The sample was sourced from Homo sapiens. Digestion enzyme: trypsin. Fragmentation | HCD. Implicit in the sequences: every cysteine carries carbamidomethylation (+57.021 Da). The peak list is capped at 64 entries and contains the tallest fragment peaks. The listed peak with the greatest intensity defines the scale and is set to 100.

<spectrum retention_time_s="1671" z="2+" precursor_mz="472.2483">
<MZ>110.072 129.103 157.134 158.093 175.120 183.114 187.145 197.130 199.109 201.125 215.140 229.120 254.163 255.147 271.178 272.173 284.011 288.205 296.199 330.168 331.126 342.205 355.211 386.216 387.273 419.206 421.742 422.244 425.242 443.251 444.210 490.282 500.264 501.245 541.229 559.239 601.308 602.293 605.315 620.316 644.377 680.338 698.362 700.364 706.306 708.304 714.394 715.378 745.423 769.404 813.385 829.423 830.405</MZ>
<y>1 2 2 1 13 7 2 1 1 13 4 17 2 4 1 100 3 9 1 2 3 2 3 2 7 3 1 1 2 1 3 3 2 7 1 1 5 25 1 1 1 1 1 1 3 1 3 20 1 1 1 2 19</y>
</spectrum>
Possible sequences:
* LDITNN(deam)PR [medium]
* LDITN(deam)NPR [very low]
Protein match: Leucine-rich repeat neuronal protein 2 (LRRN2, O75325) | Residues: 315-322 | Protein's organism: Homo sapiens
Ion assignments, taking the likeliest candidate: 175.120 [y1] | 272.173 [y2] | 501.245 [y4] | 602.293 [y5] | 715.378 [y6] | 830.405 [y7] | 229.120 [b2] | 342.205 [b3] | 443.251 [b4] | 158.093 [y1-NH3] | 254.163 [y2-H2O] | 255.147 [y2-NH3] | 813.385 [y7-NH3] | 425.242 [b4-H2O] | 201.125 [a2] | 187.145 [internal IT-CO] | 197.130 [internal IT-H2O] | 215.140 [internal IT] | 330.168 [internal DIT] | 331.126 [internal TNN(deam)] | 444.210 [internal DITN]